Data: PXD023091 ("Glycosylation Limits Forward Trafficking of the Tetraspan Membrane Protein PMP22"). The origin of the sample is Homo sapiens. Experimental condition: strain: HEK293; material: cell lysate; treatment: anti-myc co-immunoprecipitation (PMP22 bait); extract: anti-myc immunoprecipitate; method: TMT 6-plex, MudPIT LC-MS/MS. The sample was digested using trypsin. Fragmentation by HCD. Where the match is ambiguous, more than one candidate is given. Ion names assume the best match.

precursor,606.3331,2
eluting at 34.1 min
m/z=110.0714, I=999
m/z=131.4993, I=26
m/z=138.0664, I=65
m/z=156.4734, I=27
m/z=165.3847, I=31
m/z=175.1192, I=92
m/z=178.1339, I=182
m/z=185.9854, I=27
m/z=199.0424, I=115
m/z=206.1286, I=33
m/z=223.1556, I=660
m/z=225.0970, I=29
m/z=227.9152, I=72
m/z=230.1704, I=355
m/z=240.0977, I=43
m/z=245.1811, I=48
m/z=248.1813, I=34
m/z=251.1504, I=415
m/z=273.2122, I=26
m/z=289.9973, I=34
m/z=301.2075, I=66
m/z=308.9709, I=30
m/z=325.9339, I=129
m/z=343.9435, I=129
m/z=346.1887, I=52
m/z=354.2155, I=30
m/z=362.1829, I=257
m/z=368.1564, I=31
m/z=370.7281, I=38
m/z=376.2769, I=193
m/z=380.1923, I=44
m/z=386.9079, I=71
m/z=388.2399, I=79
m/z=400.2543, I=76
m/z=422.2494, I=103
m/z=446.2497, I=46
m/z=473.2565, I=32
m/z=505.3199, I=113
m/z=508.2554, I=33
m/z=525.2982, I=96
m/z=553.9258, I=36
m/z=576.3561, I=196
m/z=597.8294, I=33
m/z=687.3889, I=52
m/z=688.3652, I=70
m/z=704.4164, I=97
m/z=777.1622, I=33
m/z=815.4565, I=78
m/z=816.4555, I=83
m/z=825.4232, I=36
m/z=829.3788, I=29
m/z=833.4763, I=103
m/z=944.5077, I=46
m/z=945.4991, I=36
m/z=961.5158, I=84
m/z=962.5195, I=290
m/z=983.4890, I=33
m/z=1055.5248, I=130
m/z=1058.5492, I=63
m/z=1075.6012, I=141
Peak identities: immonium H 110.07, a2 223.16, intact tag 230.17, b2 251.15, b3-H2O 362.18, y1 376.28, b3 380.19, y2 505.32, b4 508.26, y3 576.36, y4-NH3 687.39, y4 704.42, y6 961.52
ID: HLEQQAEK(+229.16)
Certainty: confident
Alternative assignments: none close
Mods: a TMT 6/10/11-plex tag on K8
Calculated mass: 1210.6509 Da
Error: +0.6 ppm
Intensity explained: 53%
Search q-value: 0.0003
Protein: GRB10-interacting GYF protein 2 (GIGYF2, Q6Y7W6)
Precursor neutral mass: 1210.652 Da